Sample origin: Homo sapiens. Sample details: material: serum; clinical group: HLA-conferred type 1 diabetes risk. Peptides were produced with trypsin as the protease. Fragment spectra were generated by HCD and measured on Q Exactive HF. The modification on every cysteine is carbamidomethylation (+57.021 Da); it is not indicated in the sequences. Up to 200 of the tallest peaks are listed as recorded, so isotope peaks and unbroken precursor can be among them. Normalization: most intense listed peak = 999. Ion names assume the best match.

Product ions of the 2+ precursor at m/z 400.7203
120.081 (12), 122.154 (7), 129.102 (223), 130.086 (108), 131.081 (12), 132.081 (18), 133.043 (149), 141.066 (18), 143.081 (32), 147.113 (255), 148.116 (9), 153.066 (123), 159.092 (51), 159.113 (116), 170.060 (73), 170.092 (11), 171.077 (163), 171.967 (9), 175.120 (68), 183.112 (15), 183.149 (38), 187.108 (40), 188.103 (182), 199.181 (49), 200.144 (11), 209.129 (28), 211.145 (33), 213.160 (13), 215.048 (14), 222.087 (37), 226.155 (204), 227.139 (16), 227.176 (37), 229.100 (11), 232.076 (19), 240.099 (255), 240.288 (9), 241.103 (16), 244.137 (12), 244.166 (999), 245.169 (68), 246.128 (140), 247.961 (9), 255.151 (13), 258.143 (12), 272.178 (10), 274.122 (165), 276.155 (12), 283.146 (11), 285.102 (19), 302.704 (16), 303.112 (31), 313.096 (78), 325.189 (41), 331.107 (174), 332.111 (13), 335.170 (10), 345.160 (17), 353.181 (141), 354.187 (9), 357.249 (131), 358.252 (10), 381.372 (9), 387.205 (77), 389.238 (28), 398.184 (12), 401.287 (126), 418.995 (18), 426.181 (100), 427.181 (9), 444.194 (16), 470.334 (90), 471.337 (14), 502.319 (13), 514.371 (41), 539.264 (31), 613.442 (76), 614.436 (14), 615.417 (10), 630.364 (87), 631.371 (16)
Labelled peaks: y1+ +K at 147.113; y2+ +P at 244.166; y3+ +L at 357.249; y4+ +L at 470.334; y5+ +C at 630.364; b2+ +[+27.9949]-AA at 171.077; b3+ +C at 331.107; b4+ +L at 444.194; y1-H2O+ at 129.102; y1-NH3+ at 130.086; y2-H2O+ at 226.155; y2-NH3+ at 227.139; b2-H2O+ at 153.066; b3-H2O+ at 313.096; b4-H2O+ at 426.181; b5-H2O+ at 539.264; a2+ at 143.081; a3+ at 303.112; LP-CO internal at 183.149; LL-CO internal at 199.181; LP internal at 211.145; LL internal at 227.176; AC internal at 232.076; CL-CO internal at 246.128; CL internal at 274.122; ACL internal at 345.160; CLL internal at 387.205; imm. C(cam) at 133.043; y1+ M+1 at 148.116; y2+ M+1 at 245.169; b3+ M+1 at 332.111; y3+ M+1 at 358.252; b4-H2O+ M+1 at 427.181; y4+ M+1 at 471.337; y5+ M+1 at 631.371
Peptide matches: {"[+27.9949]-AACLLPK": "strong, 85%"}
PTMs: formylation on the N-terminus; Formula: C35H61N9O10S; Matched intensity: 69%; Bonds covered: 5 of 6; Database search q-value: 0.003; Organism: Homo sapiens; Precursor neutral mass: 799.426 Da; Order not fixed by the main ion series: A1-A2